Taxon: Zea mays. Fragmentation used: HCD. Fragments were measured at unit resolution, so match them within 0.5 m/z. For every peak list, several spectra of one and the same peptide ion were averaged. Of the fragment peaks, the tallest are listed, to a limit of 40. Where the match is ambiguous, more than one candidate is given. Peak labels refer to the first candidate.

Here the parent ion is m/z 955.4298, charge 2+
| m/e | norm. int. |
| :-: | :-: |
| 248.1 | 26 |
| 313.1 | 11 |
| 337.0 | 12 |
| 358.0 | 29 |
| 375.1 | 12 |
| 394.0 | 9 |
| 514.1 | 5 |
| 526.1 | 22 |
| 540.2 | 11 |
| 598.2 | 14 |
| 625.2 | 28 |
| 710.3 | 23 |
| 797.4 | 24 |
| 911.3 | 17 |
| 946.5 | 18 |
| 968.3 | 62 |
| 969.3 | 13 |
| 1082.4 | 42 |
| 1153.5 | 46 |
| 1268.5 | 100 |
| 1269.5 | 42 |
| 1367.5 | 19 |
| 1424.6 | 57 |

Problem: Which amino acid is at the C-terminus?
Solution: That is lysine (K).

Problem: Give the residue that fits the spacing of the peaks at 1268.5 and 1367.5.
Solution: The peaks are 99.0 apart, matching valine (V) with residue mass 99.1.

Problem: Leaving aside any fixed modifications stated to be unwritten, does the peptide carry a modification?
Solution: No modification to report.

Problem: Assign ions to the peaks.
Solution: 248.1 y2 +TK, 710.3 y6, 797.4 y7 +S, 911.3 y8 +N, 968.3 y9 +G, 1082.4 y10 +N, 1153.5 y11 +A, 1268.5 y12 +D, 1367.5 y13 +V, 1424.6 y14 +G, 358.0 b4, 526.1 b6-NH3, 625.2 b7-NH3, 946.5 prec-H2O(2+), 969.3 y9 13C, 1269.5 y12 13C

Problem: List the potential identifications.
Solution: GGENQGVDANGNSLDFSTK - very high

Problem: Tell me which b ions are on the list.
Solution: b4.

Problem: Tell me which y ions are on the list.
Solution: y2, y6, y7, y8, y9, y10, y11, y12, y13 and y14.